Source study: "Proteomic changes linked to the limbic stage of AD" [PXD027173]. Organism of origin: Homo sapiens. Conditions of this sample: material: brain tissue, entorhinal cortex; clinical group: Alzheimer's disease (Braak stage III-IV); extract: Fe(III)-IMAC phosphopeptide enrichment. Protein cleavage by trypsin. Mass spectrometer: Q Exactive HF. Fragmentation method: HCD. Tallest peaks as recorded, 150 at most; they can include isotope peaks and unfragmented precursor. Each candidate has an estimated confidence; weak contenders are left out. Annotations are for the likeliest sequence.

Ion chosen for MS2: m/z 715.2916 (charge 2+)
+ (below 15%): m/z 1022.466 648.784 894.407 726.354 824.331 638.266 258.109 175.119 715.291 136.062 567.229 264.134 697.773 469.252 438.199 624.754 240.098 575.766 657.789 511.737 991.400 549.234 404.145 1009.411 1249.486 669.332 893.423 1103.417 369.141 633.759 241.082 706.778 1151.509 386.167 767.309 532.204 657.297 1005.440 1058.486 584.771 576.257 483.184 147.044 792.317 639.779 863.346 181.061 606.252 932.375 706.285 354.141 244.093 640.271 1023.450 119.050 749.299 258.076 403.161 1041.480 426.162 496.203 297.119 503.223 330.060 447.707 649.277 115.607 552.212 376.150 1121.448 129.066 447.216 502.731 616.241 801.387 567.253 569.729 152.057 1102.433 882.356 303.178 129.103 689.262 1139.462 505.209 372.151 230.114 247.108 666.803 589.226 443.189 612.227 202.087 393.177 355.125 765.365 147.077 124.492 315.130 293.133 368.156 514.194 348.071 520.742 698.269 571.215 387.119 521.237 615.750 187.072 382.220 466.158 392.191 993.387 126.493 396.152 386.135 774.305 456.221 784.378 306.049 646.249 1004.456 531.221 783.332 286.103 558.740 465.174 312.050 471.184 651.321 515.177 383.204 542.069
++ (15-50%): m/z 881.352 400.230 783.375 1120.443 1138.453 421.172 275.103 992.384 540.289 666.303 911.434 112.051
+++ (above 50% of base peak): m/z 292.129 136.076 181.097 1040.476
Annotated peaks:
* 292.129 = b2
* 136.076 = Imm-Y
* 1040.476 = y10-H3PO4
* 881.352 = y8
* 400.230 = y3
* 783.375 = y8-H3PO4
* 1120.443 = y10-H2O
* 1138.453 = y10
* 421.172 = b3
* 275.103 = b2-NH3
* 992.384 = y9-NH3
* 540.289 = y5-H3PO4
* 666.303 = parent-H3PO4²⁺
* 911.434 = y9-H3PO4
* 726.354 = y7-H3PO4
* 824.331 = y7
* 638.266 = y5
* 258.109 = int QE
* 175.119 = y1
* 715.291 = parent²⁺
* 567.229 = y4
* 264.134 = a2
* 469.252 = y4-H3PO4
* 624.754 = y11-H2O²⁺
* 240.098 = int QE-H2O
* 991.400 = y9-H2O
* 549.234 = b4
* 404.145 = b3-NH3
* 1009.411 = y9
* 1249.486 = y11-NH3
* 669.332 = y6-H3PO4
* 633.759 = y11²⁺
* 706.778 = parent-NH3²⁺
* 386.167 = int QEQ
* 767.309 = y6
* 532.204 = b4-NH3
* 584.771 = y11-H3PO4²⁺
* 792.317 = b7
* 863.346 = b8
* 606.252 = b5
* 932.375 = b9-H3PO4
* 706.285 = parent-H2O²⁺
* 244.093 = int GGE
* 749.299 = y6-H2O
* 403.161 = b3-H2O
* 1041.480 = y10-H3PO4 iso1
* 496.203 = y9-H2O²⁺
* 297.119 = int EQG-H2O
* 1121.448 = y10-H2O iso1
* 569.729 = y10²⁺
* 882.356 = y8 iso1
* 303.178 = y2
* 1139.462 = y10 iso1
* 505.209 = y9²⁺
* 372.151 = int EQGG
* 230.114 = int QE-CO
* 666.803 = parent-H3PO4²⁺ iso1
* 589.226 = b5-NH3
* 443.189 = int QEQG
* 393.177 = a3
* 315.130 = int EQG
* 293.133 = b2 iso1
* 368.156 = int QEQ-H2O
* 520.742 = y10-H3PO4²⁺
* 521.237 = a4
* 187.072 = int GE
* 382.220 = y3-H2O
* 392.191 = y8-H3PO4²⁺
* 993.387 = y9-NH3 iso1
* 774.305 = b7-H2O
* 456.221 = y9-H3PO4²⁺
* 784.378 = y8-H3PO4 iso1
* 646.249 = b6-NH3
* 531.221 = b4-H2O
* 383.204 = y3-NH3
Putative IDs:
* YQEQGGEAS(ph)PQR (99%)
Chemical formula: C55H85N18O25P | Mass error: +1.1 ppm | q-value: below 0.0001 | Protein match: Drebrin-like protein (DBNL, Q9UJU6) | Taxon: Homo sapiens | Precursor neutral mass: 1428.569 Da | Order taken from the database: none